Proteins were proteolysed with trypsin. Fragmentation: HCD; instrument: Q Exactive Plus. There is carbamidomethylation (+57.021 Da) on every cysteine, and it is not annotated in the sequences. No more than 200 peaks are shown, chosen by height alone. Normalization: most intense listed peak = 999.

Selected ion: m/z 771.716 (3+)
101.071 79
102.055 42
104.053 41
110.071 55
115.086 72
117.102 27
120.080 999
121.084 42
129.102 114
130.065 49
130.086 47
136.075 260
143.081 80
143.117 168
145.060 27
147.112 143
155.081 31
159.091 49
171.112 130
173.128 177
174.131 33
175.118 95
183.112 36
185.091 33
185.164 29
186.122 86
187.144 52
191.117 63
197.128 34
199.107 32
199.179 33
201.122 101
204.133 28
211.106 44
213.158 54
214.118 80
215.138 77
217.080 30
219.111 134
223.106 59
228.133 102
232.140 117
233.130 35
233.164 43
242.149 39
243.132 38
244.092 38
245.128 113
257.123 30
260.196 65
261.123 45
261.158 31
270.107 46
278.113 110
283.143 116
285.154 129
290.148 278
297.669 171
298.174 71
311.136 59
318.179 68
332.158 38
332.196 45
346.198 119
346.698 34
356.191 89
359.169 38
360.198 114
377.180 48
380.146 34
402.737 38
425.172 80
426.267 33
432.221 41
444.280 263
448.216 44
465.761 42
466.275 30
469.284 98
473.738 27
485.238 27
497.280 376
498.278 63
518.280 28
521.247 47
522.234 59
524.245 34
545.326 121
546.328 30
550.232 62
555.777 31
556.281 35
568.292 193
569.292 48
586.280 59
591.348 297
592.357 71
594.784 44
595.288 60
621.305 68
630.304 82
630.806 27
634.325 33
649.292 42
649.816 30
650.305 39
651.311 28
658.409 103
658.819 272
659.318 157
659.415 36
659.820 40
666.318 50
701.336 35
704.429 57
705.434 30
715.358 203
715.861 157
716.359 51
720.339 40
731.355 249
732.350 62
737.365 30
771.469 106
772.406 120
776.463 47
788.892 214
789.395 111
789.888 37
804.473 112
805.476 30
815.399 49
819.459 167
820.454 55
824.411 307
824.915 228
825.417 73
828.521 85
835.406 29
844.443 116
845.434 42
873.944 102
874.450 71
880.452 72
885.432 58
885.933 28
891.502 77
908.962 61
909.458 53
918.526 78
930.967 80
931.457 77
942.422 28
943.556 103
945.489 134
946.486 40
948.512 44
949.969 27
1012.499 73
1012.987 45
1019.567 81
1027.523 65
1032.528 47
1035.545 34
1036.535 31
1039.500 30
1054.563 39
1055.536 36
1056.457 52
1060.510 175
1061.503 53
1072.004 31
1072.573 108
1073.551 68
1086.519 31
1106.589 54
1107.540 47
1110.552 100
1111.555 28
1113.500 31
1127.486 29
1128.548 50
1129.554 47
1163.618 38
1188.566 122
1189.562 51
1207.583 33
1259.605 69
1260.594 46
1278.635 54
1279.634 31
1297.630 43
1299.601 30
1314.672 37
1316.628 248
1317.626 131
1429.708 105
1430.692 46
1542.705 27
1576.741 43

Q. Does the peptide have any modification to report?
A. No, none to report.

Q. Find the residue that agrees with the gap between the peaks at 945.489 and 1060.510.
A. The spacing comes out at 115.021. That corresponds to aspartate (D), residue mass 115.027.

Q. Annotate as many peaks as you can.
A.
| m/z | ion |
|---|---|
| 175.118 | y1 |
| 232.140 | y2 |
| 360.198 | y3 |
| 568.292 | y5 |
| 731.355 | y6 |
| 844.443 | y7 |
| 945.489 | y8 |
| 1060.510 | y9 |
| 1188.566 | y10 |
| 594.784 | y10^2 |
| 1259.605 | y11 |
| 630.304 | y11^2 |
| 1316.628 | y12 |
| 658.819 | y12^2 |
| 1429.708 | y13 |
| 715.358 | y13^2 |
| 788.892 | y14^2 |
| 824.411 | y15^2 |
| 873.944 | y16^2 |
| 930.967 | y17^2 |
| 1012.499 | y18^2 |
| 143.081 | b2 |
| 290.148 | b3 |
| 666.318 | b6 |
| 737.365 | b7 |
| 586.280 | y10-NH3^2 |
| 621.305 | y11-H2O^2 |
| 1299.601 | y12-NH3 |
| 649.816 | y12-H2O^2 |
| 650.305 | y12-NH3^2 |
| 815.399 | y15-H2O^2 |
| 550.232 | b5-NH3 |
| 649.292 | b6-NH3 |
| 115.086 | a2 |
| 143.117 | internal-VA-CO |
| 171.112 | internal-VA |
| 186.122 | internal-NV-CO |
| 187.144 | internal-TL-CO |
| 191.117 | internal-AF-CO |
| 197.128 | internal-TL-H2O |
| 214.118 | internal-NV |
| 215.138 | internal-TL |
| 217.080 | internal-DT |
| 219.111 | internal-AF |
| 233.164 | internal-FL-CO |
| 242.149 | internal-LGA |
| 244.092 | internal-QD |
| 257.123 | internal-GAQ |
| 261.158 | internal-FL |
| 278.113 | internal-YN |
| 283.143 | internal-FY-CO |
| 285.154 | internal-NVA |
| 311.136 | internal-FY |
| 318.179 | internal-VAF |
| 332.196 | internal-AFL |
| 377.180 | internal-YNV |
| 432.221 | internal-NVAF |
| 448.216 | internal-YNVA |
| 524.245 | internal-FYNV |
| 101.071 | imm Q |
| 110.071 | imm H |
| 120.080 | imm F |
| 136.075 | imm Y |
| 121.084 | imm F isotope |
| 569.292 | y5 isotope |
| 595.288 | y10^2 isotope |
| 630.806 | y11^2 isotope |
| 659.318 | y12^2 isotope |
| 659.820 | y12^2 2nd isotope |
| 715.861 | y13^2 isotope |
| 716.359 | y13^2 2nd isotope |
| 789.395 | y14^2 isotope |
| 824.915 | y15^2 isotope |
| 825.417 | y15^2 2nd isotope |
| 874.450 | y16^2 isotope |
| 946.486 | y8 isotope |
| 1189.562 | y10 isotope |
| 1317.626 | y12 isotope |

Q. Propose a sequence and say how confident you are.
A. AAFYNVAFLGAQDTLYAHQGR
Match probability: 99%

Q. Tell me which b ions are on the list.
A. b2, b3, b6 and b7.

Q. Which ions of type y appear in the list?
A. y1, y2, y3, y5, y6, y7, y8, y9, y10, y11, y12, y13, y14, y15, y16, y17 and y18.

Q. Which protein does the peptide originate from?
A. Pectinesterase (AXG93_1154s1860, A0A176WRJ2), residues 236 to 256.

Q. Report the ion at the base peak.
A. The peak at m/z 120.080 is imm F: the immonium ion of phenylalanine.